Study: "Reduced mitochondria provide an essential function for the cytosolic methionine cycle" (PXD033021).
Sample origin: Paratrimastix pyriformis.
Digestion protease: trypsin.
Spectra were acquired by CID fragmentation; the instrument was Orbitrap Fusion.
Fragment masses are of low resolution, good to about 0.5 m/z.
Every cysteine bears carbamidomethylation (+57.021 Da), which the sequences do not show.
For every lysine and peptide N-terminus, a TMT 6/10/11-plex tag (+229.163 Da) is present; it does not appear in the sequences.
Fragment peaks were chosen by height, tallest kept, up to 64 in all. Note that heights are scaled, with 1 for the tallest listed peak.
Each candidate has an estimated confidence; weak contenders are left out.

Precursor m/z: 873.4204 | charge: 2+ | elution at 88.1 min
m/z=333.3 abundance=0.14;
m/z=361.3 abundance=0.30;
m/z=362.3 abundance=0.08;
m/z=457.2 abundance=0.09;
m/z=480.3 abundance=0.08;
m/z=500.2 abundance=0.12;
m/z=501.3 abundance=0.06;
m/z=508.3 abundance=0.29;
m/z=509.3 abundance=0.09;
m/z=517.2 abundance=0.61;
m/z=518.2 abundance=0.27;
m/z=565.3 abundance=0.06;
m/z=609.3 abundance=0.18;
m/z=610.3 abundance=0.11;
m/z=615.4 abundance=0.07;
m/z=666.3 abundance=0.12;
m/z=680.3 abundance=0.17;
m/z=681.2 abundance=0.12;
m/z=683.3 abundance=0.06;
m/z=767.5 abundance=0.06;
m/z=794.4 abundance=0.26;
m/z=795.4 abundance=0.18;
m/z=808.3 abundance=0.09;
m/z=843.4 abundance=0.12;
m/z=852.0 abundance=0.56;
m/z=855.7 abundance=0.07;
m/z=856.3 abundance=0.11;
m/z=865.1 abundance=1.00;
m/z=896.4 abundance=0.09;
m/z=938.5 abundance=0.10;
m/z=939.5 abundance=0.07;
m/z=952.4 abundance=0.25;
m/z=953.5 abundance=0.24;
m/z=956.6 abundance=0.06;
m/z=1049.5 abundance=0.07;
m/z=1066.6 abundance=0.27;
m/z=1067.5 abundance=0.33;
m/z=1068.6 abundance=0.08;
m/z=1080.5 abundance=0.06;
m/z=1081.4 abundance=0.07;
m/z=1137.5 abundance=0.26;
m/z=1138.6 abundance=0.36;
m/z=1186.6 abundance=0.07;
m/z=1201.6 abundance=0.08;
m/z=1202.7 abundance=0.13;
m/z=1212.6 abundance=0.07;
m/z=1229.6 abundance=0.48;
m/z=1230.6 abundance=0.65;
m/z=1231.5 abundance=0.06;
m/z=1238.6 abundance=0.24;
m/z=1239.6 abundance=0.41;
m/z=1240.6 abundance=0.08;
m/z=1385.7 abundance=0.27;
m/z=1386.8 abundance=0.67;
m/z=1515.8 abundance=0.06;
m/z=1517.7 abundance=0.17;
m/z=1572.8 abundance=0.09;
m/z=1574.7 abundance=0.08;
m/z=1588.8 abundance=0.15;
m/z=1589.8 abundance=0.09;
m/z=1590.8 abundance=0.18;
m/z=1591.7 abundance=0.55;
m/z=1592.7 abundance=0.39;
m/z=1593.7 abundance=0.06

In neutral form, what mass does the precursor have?
Result 1744.826 Da; calc: (m/z − 1.00728) × 2.

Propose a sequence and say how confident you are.
MFTGQGSQYPGMGR (0.99)

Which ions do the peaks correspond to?
517.2 (y5); 1229.6 (b9); 361.3 (b1); 508.3 (b2); 1066.6 (b8); 518.2 (y5 isotope); 1385.7 (y13); 1137.5 (y11); 794.4 (b5); 952.4 (y9); 1238.6 (y12); 609.3 (b3); 680.3 (y6); 333.3 (a1); 500.2 (y5-NH3); 666.3 (b4); 938.5 (b7); 509.3 (b2 isotope); 1201.6 (a9); 362.3 (b1 isotope); 480.3 (a2); 939.5 (b7 isotope); 1049.5 (b8-NH3); 1212.6 (b9-NH3); 1080.5 (y10)

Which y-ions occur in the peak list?
y5, y6, y9, y10, y11, y12 and y13.

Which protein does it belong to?
Narbonolide/10-deoxymethynolide synthase PikA1 (PAPYR_8948, A0ABQ8U9J5), residues 3361 to 3374.

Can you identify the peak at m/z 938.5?
m/z 938.5 is b7: the first 7 residues (MFTGQGS), charge 1+.

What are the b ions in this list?
b1, b2, b3, b4, b5, b7, b8 and b9.